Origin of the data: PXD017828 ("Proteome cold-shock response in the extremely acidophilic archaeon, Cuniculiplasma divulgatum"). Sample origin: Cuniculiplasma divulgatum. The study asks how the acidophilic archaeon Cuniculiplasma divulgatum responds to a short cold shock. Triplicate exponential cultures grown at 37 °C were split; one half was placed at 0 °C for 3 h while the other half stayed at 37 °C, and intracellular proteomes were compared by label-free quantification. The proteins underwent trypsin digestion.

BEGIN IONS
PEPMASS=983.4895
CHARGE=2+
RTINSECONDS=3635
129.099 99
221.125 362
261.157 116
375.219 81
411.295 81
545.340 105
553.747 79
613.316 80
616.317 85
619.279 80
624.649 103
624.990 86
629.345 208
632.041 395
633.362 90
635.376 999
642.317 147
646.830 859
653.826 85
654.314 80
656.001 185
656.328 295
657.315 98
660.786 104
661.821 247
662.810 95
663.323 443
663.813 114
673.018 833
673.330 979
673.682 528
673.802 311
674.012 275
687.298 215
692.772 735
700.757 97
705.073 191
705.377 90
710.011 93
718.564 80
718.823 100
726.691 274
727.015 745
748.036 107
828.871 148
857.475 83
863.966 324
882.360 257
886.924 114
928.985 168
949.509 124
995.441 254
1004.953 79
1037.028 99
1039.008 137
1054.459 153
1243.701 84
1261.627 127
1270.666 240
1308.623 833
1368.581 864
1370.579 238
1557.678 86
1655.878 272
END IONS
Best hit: NMITGTSQADAAM(+15.99)LVISAR
Estimated probability: 0.55
Lower-ranked matches: NM(+15.99)ITGTSQADAAMLVISAR, probability 0.05
Peak assignments under the best match: 545.340 is y5